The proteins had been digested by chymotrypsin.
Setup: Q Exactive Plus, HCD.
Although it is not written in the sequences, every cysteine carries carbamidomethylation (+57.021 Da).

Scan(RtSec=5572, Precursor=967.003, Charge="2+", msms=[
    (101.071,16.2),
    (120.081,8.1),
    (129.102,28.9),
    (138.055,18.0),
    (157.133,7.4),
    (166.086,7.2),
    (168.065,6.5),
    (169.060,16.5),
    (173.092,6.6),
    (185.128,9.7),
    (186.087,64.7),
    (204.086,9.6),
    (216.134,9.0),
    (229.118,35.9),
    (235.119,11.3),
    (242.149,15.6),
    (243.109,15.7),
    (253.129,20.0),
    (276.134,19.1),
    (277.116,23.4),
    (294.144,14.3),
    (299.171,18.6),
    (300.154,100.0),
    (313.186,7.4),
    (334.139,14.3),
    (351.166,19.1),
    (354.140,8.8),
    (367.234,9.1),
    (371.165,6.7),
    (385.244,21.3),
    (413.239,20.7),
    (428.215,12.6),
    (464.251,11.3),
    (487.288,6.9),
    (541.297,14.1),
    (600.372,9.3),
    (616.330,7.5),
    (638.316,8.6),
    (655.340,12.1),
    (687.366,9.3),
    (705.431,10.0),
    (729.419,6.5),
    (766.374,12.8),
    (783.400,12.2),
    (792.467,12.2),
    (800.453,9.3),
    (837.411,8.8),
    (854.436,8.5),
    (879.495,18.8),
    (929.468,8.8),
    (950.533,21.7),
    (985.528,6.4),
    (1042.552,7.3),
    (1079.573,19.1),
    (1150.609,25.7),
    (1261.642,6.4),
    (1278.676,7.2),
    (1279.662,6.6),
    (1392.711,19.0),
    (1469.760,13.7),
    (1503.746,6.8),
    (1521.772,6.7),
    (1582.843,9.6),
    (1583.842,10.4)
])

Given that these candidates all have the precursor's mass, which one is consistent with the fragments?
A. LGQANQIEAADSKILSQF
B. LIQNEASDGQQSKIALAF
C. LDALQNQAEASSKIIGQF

Select C (LDALQNQAEASSKIIGQF).

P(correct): 0.99
Marked peaks:
300.154,b3
186.087,int. GQ
229.118,b2
1150.609,y11
277.116,y2-NH3
950.533,y9
385.244,a4
413.239,b4
276.134,y2-H2O
351.166,y3
1079.573,y10
1392.711,y13
879.495,y8
299.171,int. IGQ
101.071,immonium Q
243.109,int. QN
242.149,int. LQ
294.144,y2
334.139,y3-NH3
541.297,b5
1469.760,b14
766.374,b7-NH3
428.215,int. DALQ
783.400,b7
792.467,y7
655.340,b6
464.251,y4
1583.842,b15 13C
705.431,y6
185.128,int. AL
1582.843,b15
216.134,int. SK
837.411,b8-NH3
638.316,b6-NH3
854.436,b8
120.081,immonium F
313.186,int. ALQ
157.133,int. AL-CO
166.086,y1
1278.676,y12
1503.746,y14-NH3
371.165,int. QNQ
1261.642,y12-NH3